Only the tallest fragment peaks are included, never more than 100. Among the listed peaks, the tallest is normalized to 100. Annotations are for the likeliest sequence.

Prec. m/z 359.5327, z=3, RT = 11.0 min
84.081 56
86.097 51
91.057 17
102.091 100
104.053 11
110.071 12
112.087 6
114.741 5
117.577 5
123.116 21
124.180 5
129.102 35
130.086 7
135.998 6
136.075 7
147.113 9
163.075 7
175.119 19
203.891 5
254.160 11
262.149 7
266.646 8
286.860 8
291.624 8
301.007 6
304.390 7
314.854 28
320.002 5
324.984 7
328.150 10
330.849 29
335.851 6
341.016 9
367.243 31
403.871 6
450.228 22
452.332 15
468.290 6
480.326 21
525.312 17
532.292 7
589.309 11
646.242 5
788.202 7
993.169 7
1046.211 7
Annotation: 86.097 = imm. L/I, 104.053 = imm. M, 112.087 = imm. R-17, 175.119 = y1, 254.160 = b2, 262.149 = y2, 367.243 = b3, 450.228 = y4, 452.332 = a4, 480.326 = b4
First choice: RPLLM[Oxidation]STSR - secure
Modified residues: oxidation on M5
Precursor error: -4.2 ppm
Bonds covered: 6 of 8
Protein: Adenosyl-chloride synthase (NITMOv2_3319, A0A0K2GGF8)
Organism: Nitrospira moscoviensis
Order not fixed by the main ion series: R1-P2, S6-T7

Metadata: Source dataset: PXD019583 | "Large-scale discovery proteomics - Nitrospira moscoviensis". Species of origin: Nitrospira moscoviensis. Conditions of this sample: run type: fraction series; strain: M-1; genome: NZ_CP011801.1; material: cells; medium: NOB mineral salts medium with nitrite; setting: membrane bioreactor, steady state; extract: soluble protein fraction, high pH reversed-phase fractionated; fraction: high pH fraction 7. Protein digestion was performed with trypsin. The instrument used was Q Exactive.